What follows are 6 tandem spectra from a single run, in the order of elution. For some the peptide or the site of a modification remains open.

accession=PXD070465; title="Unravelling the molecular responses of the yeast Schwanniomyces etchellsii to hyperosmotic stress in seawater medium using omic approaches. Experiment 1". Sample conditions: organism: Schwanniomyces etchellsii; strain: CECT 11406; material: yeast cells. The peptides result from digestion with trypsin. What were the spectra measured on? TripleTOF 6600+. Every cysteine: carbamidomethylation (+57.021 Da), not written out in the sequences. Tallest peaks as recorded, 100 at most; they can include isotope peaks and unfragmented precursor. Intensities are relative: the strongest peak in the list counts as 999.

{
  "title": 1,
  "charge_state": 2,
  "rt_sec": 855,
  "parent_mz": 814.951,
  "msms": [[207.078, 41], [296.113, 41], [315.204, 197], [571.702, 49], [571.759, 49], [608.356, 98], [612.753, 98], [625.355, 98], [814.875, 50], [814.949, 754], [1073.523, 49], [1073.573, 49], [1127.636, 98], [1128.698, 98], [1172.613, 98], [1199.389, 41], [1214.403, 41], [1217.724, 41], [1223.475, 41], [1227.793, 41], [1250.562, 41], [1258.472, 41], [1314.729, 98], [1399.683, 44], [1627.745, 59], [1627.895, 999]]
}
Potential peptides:
#1 SVRDTITSNVVAAPAK - low, 60%
#2 anything else - low, 40%
What each peak is: y(3) at 315.204, precursor^2 at 814.949, b(10) at 1073.573, b(11) at 1172.613

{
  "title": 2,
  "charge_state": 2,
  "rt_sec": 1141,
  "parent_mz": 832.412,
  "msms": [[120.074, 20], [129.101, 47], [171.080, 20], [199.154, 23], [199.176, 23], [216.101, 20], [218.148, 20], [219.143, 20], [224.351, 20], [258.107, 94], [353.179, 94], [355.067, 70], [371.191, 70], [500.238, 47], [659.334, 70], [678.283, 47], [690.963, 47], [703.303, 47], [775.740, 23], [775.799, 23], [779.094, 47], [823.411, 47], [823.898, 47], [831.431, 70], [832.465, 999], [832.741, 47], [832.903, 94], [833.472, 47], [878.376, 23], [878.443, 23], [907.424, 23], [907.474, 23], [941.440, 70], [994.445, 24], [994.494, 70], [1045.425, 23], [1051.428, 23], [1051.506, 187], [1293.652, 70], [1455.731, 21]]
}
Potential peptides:
#1 ELQELGYATVGGSDPK - fairly high, 90%
Modified residues: none; Monoisotopic mass: 1662.8101 Da; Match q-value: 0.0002
What each peak is: internal QE at 258.107, b(3)-H2O at 353.179, b(3) at 371.191, b(4) at 500.238, y(7) at 659.334, precursor-H2O^2 at 823.411, precursor-NH3^2 at 823.898, y(10) at 994.494, y(11) at 1051.506, y(13) at 1293.652

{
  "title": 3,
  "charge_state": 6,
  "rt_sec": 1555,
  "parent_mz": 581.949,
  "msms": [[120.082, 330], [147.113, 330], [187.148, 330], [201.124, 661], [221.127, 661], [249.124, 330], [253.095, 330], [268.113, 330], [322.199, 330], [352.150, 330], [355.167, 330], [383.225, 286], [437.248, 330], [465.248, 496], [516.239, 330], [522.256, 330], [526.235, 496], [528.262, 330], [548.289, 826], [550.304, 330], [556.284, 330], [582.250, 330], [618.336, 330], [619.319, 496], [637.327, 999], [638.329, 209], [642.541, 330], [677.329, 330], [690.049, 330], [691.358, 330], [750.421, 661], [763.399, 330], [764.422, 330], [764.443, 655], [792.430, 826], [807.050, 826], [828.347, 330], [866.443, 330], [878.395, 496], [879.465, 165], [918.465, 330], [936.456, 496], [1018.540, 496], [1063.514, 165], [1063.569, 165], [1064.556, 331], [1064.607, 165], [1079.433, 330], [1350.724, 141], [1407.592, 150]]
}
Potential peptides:
#1 DHVITALATFGEGYHNFHHEFPSDYRNALK - fairly high, 90%
Modified residues: none; Monoisotopic mass: 3485.6541 Da; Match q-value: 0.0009
What each peak is: F immonium at 120.082, y(1) at 147.113, b(2) at 253.095, b(4) at 465.248, b(5)-H2O at 548.289, b(6)-H2O at 619.319, b(6) at 637.327, b(6)+i at 638.329, b(7) at 750.421, y(6) at 764.443, y(7) at 879.465, y(9) at 1063.569

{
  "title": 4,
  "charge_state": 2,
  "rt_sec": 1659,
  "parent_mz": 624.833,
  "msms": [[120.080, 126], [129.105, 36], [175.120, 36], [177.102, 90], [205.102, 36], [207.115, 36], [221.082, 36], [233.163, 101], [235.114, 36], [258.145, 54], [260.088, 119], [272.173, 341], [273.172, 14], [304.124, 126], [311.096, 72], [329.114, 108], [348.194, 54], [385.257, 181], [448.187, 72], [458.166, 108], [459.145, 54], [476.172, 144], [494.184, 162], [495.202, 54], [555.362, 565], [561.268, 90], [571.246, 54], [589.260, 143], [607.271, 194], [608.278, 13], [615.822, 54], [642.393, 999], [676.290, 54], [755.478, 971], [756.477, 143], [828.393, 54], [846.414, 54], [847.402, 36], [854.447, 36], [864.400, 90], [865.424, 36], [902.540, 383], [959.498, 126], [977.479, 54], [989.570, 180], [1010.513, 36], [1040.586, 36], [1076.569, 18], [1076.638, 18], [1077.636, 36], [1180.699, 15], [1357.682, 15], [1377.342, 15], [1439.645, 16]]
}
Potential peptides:
#1 GDSSFISGIIPR - high, 99%
Modified residues: none; Monoisotopic mass: 1247.6510 Da; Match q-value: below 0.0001
What each peak is: F immonium at 120.080, y(1) at 175.120, internal ISG at 258.145, b(3) at 260.088, y(2) at 272.173, b(4)-H2O at 329.114, internal SFI at 348.194, y(3) at 385.257, b(5)-H2O at 476.172, b(5) at 494.184, y(5) at 555.362, b(6)-H2O at 589.260, b(6) at 607.271, b(6)+i at 608.278, precursor-H2O^2 at 615.822, y(6) at 642.393, b(7)-H2O at 676.290, y(7) at 755.478, y(7)+i at 756.477, b(9)-H2O at 846.414, b(9) at 864.400, y(8) at 902.540, b(10)-H2O at 959.498, b(10) at 977.479, y(9) at 989.570

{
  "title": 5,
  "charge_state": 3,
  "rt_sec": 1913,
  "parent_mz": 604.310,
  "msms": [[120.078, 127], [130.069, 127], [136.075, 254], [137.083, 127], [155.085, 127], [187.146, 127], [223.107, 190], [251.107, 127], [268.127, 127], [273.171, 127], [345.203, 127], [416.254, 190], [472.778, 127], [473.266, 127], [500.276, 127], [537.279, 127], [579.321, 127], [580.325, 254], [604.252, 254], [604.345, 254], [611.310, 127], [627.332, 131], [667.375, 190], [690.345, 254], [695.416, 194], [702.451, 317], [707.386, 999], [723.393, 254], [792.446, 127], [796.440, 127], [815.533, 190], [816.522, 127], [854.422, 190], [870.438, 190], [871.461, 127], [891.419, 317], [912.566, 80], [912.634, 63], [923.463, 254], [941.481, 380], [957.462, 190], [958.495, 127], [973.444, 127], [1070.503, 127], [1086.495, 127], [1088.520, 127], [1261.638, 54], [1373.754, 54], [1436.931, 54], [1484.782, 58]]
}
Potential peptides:
#1 GPVGLEGLMSYQYQLR - fairly high, 90%
Modified residues: none; Monoisotopic mass: 1809.9084 Da; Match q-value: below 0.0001
What each peak is: Y immonium at 136.075, b(2) at 155.085, y(3) at 416.254, y(4) at 579.321, y(5)-NH3 at 690.345, y(5) at 707.386, b(8) at 723.393, b(9) at 854.422, y(6) at 870.438, b(10)-H2O at 923.463, b(10) at 941.481, y(7) at 957.462, y(8)-H2O at 1070.503, y(8) at 1088.520

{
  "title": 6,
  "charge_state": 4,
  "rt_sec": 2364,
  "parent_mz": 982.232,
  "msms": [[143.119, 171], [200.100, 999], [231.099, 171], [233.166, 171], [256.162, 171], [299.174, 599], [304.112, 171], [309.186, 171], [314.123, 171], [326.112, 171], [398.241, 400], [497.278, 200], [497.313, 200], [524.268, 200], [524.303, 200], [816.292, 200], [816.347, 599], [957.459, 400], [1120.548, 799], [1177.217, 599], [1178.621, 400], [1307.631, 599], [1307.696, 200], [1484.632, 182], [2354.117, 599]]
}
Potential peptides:
#1 AQVVVPDLFNNDPYNPESGIELMDWLKNHGIEGSK - low, 60%
#2 anything else - low, 40%
What each peak is: b(2) at 200.100, b(3) at 299.174, b(4) at 398.241, b(5) at 497.313, y(20)^2 at 1120.548, y(23)^2 at 1307.631, y(21) at 2354.117